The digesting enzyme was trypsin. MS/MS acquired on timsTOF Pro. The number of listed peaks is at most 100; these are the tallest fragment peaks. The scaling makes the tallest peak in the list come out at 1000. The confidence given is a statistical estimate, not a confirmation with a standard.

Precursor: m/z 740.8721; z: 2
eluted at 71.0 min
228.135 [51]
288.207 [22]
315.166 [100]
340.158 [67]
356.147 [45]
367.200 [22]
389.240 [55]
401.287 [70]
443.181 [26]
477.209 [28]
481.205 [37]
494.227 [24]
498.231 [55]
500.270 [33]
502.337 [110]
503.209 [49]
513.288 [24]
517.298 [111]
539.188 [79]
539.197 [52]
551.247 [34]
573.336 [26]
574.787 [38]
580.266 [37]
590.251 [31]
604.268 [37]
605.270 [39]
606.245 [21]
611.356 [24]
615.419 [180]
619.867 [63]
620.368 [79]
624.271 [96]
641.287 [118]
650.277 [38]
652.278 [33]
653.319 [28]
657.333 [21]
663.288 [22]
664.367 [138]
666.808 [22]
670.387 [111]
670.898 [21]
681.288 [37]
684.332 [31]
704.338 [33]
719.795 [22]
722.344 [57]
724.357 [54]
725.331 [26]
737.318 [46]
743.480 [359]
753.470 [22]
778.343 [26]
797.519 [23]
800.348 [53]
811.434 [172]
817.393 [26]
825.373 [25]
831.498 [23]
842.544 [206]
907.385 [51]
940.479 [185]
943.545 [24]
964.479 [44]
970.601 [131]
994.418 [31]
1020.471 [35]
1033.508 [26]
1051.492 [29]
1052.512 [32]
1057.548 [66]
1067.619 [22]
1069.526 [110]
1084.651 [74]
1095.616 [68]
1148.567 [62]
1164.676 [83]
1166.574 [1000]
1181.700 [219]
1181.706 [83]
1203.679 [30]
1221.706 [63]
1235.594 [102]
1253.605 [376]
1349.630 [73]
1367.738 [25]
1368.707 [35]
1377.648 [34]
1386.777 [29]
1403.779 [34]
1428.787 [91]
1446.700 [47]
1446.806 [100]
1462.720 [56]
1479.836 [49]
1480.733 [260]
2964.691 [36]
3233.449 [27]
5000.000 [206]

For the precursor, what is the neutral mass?
Computed: 1479.730 Da. Method: (m/z − 1.00728) × 2.

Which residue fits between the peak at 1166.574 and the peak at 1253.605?
Spacing 87.031 -> serine (S), residue mass 87.032.

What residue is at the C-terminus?
The residue is lysine (K).

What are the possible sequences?
LNSPEEFFQEIK
Certainty: 0.99

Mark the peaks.
389.240 (y3+), 517.298 (y4+), 664.367 (y5+), 811.434 (y6+), 940.479 (y7+), 1069.526 (y8+), 1166.574 (y9+), 1253.605 (y10+), 684.332 (y11++), 228.135 (b2+), 315.166 (b3+), 500.270 (y4-NH3+), 1148.567 (y9-H2O+), 574.787 (y9-H2O++), 1235.594 (y10-H2O+), 1349.630 (y11-H2O+), 800.348 (b7-NH3+), 1480.733 (precursor+), 356.147 (int. PEE), 778.343 (int. PEEFFQ)

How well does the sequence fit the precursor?
Calculation gives m/z 740.8696, hence an error of +3.4 ppm.

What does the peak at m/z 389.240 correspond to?
mz=389.240; ion=y3+; description=the last 3 residues (EIK), charge 1+